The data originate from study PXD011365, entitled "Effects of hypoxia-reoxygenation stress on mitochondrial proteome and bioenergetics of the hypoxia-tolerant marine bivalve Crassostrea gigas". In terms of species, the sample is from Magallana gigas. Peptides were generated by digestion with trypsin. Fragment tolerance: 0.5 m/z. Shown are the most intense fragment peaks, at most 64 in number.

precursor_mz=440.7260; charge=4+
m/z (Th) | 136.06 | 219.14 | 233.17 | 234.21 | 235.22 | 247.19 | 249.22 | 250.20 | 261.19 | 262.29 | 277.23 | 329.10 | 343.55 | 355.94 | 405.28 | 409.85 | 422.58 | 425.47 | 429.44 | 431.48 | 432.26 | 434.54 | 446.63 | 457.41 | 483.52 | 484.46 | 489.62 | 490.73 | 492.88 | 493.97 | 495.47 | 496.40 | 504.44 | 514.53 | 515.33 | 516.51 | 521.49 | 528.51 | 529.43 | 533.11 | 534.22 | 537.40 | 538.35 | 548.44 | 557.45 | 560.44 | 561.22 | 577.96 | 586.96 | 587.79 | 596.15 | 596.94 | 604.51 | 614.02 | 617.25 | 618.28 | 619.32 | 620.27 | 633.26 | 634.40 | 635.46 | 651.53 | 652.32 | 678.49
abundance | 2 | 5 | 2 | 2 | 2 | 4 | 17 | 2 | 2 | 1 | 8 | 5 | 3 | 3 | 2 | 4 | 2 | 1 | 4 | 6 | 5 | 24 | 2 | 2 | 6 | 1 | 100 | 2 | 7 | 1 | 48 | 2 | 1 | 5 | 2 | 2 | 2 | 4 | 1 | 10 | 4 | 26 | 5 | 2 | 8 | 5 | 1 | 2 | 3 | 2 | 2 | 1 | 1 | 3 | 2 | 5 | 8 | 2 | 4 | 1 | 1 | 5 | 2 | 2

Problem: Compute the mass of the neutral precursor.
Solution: 1758.875 Da, obtained as 4 × (m/z − 1.00728).

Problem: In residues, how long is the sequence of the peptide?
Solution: A total of 14 residues.

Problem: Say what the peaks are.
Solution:
ion	m/z
y9++	557.45
y12+++ +QEL	495.47
b2+ +YI	277.23
a2+	249.22
y4+ or y13+++	533.11

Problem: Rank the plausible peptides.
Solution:
1. YIQELESHVKQEEK (prob. 99%)

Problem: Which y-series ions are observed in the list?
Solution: y9 and y12.

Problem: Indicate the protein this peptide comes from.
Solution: 28S ribosomal protein S18c, mitochondrial (A0A8W8IPR2), residues 98 to 111 (not unique: other genes encoding it, 1).

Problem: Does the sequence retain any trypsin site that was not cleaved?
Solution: It contains 1, located after K10.